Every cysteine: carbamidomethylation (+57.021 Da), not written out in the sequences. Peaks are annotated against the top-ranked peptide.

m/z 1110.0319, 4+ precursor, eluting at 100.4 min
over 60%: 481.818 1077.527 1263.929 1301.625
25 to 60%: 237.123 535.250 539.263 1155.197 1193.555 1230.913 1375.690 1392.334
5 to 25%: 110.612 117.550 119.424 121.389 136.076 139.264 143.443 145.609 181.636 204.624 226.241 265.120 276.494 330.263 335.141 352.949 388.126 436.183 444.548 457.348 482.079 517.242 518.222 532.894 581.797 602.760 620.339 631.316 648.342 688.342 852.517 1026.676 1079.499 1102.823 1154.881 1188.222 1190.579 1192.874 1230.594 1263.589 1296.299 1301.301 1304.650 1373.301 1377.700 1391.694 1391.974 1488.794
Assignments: Imm-Y 136.076, a2 237.123, b2 265.120, b4 436.183, b5-H2O 517.242, b5-NH3 518.222, b5 535.250, y9^2+ 539.263, y5 620.339, b6-NH3 631.316, b6 648.342, y12^2+ 688.342, y9 1077.527, b21-NH3^2+ 1190.579, y30^3+ 1192.874, y20-NH3^2+ 1193.555, y31^3+ 1230.594, y32^3+ 1263.589, y32^3+ iso1 1263.929, y33^3+ 1301.301, y33^3+ iso1 1301.625, y11 1304.650, y12 1375.690, y13 1488.794
Top hit: TYGNVLVLDGVIQCTERDEFSYQEMIANLPLCSHPNPR isolated at M+1 (80%)

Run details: This sample is of Homo sapiens origin. Enzyme: trypsin. Spectra were acquired by HCD fragmentation.